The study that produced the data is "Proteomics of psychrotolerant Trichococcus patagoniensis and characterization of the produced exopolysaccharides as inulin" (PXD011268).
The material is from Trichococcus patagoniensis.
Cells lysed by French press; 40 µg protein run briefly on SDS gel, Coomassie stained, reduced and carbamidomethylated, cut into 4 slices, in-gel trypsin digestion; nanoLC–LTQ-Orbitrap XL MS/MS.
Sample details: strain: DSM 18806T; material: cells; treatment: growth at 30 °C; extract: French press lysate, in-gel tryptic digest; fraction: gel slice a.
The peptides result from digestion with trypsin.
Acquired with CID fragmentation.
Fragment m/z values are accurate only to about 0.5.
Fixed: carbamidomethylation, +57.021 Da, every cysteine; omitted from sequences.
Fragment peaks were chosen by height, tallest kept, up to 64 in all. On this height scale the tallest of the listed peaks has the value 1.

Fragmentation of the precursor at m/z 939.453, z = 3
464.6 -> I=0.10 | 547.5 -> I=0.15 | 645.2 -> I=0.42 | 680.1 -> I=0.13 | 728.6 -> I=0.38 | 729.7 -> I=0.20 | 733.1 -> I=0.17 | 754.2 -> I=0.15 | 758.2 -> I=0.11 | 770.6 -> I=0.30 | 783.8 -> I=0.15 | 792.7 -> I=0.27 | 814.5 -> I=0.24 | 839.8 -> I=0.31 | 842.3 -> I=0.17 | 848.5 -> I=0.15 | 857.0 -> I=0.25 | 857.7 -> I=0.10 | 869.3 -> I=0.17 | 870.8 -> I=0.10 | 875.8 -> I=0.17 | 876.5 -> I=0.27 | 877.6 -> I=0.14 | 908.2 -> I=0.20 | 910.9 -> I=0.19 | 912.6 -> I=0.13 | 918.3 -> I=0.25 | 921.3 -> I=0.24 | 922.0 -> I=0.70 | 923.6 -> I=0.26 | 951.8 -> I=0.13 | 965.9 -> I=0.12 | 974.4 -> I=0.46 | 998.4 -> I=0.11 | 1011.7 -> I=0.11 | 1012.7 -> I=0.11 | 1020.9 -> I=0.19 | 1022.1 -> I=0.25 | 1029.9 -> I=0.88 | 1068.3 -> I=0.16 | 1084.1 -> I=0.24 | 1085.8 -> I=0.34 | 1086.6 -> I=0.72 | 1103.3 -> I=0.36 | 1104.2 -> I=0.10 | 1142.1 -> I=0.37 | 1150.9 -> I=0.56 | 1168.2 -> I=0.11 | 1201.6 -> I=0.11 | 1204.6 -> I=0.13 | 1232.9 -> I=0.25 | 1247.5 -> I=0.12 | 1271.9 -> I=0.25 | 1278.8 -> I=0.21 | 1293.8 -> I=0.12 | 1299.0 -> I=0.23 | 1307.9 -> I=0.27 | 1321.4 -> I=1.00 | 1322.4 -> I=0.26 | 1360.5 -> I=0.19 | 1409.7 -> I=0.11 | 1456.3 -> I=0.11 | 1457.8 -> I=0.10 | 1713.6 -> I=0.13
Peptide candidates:
#1 WSEMVQHAM(ox)NLLQEESELEEIVR (confidence 60%)
#2 WSEM(ox)VQHAMNLLQEESELEEIVR (confidence 35%)
The peaks do not settle the modification site.
From protein: V-type ATP synthase alpha chain (atpA, A0A2T5IRF4)
Protein positions: 453-475
Precursor neutral mass: 2815.337 Da
Identified fragments under the best match:
464.6 -> I=0.10 ? | 547.5 -> I=0.15 ? | 645.2 -> I=0.42 y(5) | 680.1 -> I=0.13 ? | 728.6 -> I=0.38 b(12)++ or y(18)+++ | 729.7 -> I=0.20 ? | 733.1 -> I=0.17 ? | 754.2 -> I=0.15 ? | 758.2 -> I=0.11 y(6) | 770.6 -> I=0.30 ? | 783.8 -> I=0.15 b(13)-H2O++ | 792.7 -> I=0.27 b(13)++ | 814.5 -> I=0.24 ? | 839.8 -> I=0.31 ? | 842.3 -> I=0.17 ? | 848.5 -> I=0.15 b(14)-H2O++ or y(21)+++ | 857.0 -> I=0.25 ? | 857.7 -> I=0.10 b(14)++ | 869.3 -> I=0.17 y(7)-H2O | 870.8 -> I=0.10 ? | 875.8 -> I=0.17 ? | 876.5 -> I=0.27 ? | 877.6 -> I=0.14 ? | 908.2 -> I=0.20 ? | 910.9 -> I=0.19 ? | 912.6 -> I=0.13 ? | 918.3 -> I=0.25 ? | 921.3 -> I=0.24 ? | 922.0 -> I=0.70 b(15)++ | 923.6 -> I=0.26 ? | 951.8 -> I=0.13 ? | 965.9 -> I=0.12 b(16)++ | 974.4 -> I=0.46 y(8) | 998.4 -> I=0.11 ? | 1011.7 -> I=0.11 ? | 1012.7 -> I=0.11 ? | 1020.9 -> I=0.19 b(17)-H2O++ | 1022.1 -> I=0.25 ? | 1029.9 -> I=0.88 b(17)++ | 1068.3 -> I=0.16 ? | 1084.1 -> I=0.24 ? | 1085.8 -> I=0.34 ? | 1086.6 -> I=0.72 b(18)++ | 1103.3 -> I=0.36 y(9) | 1104.2 -> I=0.10 y(9) M+1 | 1142.1 -> I=0.37 y(19)++ | 1150.9 -> I=0.56 b(19)++ | 1168.2 -> I=0.11 ? | 1201.6 -> I=0.11 ? | 1204.6 -> I=0.13 ? | 1232.9 -> I=0.25 ? | 1247.5 -> I=0.12 ? | 1271.9 -> I=0.25 y(21)++ or b(21)++ | 1278.8 -> I=0.21 ? | 1293.8 -> I=0.12 ? | 1299.0 -> I=0.23 ? | 1307.9 -> I=0.27 ? | 1321.4 -> I=1.00 b(22)++ | 1322.4 -> I=0.26 ? | 1360.5 -> I=0.19 y(11) | 1409.7 -> I=0.11 ? | 1456.3 -> I=0.11 ? | 1457.8 -> I=0.10 ? | 1713.6 -> I=0.13 b(14)